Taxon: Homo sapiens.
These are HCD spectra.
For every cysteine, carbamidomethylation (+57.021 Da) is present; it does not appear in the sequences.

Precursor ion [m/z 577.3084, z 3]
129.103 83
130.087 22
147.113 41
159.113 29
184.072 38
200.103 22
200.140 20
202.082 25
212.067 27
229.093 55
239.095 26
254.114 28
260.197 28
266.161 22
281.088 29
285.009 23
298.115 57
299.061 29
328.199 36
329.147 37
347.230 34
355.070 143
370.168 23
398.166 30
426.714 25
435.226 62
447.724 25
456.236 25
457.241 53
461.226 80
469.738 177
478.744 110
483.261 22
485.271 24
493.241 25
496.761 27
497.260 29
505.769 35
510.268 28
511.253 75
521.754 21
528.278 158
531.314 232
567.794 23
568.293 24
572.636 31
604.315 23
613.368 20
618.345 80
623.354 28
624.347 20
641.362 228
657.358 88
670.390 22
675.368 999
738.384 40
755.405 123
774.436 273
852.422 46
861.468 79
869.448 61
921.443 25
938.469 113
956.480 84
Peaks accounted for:
| m/z | ion |
|---|---|
| 129.103 | y1-H2O |
| 130.087 | y1-NH3 |
| 147.113 | y1 |
| 184.072 | int. NS-H2O |
| 200.103 | int. AQ |
| 200.140 | b2 |
| 202.082 | int. NS |
| 229.093 | int. NN |
| 260.197 | y2 |
| 266.161 | y5^2+ |
| 328.199 | b3 |
| 329.147 | int. AQE |
| 347.230 | y3 |
| 426.714 | b8-NH3^2+ |
| 435.226 | b8^2+ |
| 457.241 | b4 |
| 469.738 | b9-H2O^2+ |
| 478.744 | b9^2+ |
| 510.268 | b5-H2O |
| 511.253 | b5-NH3 |
| 528.278 | b5 |
| 531.314 | y5 |
| 613.368 | a6 |
| 618.345 | y6 |
| 623.354 | b6-H2O |
| 641.362 | b6 |
| 657.358 | y7-H2O |
| 675.368 | y7 |
| 738.384 | b7-NH3 |
| 755.405 | b7 |
| 774.436 | y8 |
| 852.422 | b8-NH3 |
| 861.468 | y9 |
| 869.448 | b8 |
| 938.469 | b9-H2O |
| 956.480 | b9 |
Leading candidate: KAQEAINNSVGSPSSIK
Confidence: 0.99
PTMs: none; Elemental formula: C72H124N22O27; Precursor mass error: +1.6 ppm; Intensity explained: 80%; Species: Homo sapiens; Order not fixed by the main ion series: K1-A2, P13-S14